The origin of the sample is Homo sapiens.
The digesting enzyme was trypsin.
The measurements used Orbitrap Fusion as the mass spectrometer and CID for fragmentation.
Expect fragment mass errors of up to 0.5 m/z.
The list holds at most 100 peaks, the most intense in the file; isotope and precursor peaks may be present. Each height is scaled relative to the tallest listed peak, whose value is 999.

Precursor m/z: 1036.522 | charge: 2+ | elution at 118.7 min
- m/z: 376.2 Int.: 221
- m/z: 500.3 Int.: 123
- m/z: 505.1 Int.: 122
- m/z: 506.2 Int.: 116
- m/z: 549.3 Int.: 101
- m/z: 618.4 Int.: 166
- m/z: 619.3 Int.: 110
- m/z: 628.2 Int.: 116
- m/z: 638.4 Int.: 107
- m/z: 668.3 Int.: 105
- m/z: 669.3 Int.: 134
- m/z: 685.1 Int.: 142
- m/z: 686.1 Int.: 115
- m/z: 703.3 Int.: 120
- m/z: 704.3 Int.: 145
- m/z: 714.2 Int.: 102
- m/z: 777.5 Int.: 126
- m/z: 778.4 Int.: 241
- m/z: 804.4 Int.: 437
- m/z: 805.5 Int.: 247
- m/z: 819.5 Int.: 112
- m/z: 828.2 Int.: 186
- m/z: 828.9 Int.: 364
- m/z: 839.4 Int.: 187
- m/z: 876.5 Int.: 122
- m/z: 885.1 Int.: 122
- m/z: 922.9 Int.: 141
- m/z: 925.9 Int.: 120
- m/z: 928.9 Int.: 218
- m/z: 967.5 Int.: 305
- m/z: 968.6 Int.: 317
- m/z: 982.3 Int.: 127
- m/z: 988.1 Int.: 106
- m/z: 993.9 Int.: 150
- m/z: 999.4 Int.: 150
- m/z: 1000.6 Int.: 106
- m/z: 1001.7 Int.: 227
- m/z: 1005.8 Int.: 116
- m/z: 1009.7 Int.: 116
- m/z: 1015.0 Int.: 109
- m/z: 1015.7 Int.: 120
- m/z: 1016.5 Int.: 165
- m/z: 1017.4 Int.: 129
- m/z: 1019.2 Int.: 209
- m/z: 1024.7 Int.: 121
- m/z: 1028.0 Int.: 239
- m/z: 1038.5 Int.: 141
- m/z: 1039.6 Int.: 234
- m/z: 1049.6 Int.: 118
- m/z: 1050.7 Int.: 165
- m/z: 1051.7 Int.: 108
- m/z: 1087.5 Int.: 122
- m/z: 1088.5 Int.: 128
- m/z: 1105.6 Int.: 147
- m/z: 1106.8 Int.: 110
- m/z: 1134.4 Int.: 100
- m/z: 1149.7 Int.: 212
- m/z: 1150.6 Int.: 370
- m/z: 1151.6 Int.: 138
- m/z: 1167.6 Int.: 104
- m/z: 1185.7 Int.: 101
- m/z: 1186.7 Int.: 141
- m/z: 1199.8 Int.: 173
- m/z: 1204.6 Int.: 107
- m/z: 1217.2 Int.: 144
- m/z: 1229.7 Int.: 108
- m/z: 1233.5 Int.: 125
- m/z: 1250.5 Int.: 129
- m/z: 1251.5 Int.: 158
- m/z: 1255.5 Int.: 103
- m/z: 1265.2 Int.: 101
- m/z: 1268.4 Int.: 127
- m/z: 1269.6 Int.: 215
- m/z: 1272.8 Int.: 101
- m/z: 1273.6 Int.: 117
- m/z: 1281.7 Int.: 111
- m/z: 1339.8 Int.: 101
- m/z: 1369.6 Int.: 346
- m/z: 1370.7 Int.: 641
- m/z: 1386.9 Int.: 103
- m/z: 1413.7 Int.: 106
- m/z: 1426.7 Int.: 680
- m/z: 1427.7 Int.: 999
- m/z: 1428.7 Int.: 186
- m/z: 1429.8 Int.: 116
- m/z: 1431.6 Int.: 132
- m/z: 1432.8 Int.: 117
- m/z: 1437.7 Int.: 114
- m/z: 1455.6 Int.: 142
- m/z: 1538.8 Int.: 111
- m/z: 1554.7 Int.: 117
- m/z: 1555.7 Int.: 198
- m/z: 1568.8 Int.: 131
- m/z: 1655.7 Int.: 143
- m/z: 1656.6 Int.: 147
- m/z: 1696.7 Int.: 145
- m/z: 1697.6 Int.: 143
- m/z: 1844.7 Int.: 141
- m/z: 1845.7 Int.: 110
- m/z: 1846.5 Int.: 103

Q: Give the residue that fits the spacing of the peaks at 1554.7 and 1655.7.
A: The distance between the peaks is 101.0, which fits the residue mass of threonine (T), 101.0.

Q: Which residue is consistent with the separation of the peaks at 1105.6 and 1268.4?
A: It works out to 162.8, which fits tyrosine (Y) (residue mass 163.1).

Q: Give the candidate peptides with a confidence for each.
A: DTSITQGPSFAYGELEK[TMT6plex]
Estimated probability: 99%

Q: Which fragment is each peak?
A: 376.2 -> y1+, 618.4 -> y3+, 628.2 -> b6-H2O+, 703.3 -> b7+, 804.4 -> y5+, 805.5 -> y5+ isotope, 828.9 -> y13++, 885.1 -> y14++, 967.5 -> y6+, 1087.5 -> b11-H2O+, 1088.5 -> b11-NH3+, 1105.6 -> b11+, 1106.8 -> b11+ isotope, 1167.6 -> y8-H2O+, 1185.7 -> y8+, 1250.5 -> b12-H2O+, 1251.5 -> b12-NH3+, 1268.4 -> b12+, 1369.6 -> y10+, 1426.7 -> y11+, 1554.7 -> y12+, 1655.7 -> y13+, 1656.6 -> y13+ isotope, 1696.7 -> b16+, 1697.6 -> b16+ isotope

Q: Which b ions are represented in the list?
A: b7, b11, b12 and b16.

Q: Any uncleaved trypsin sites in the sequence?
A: No.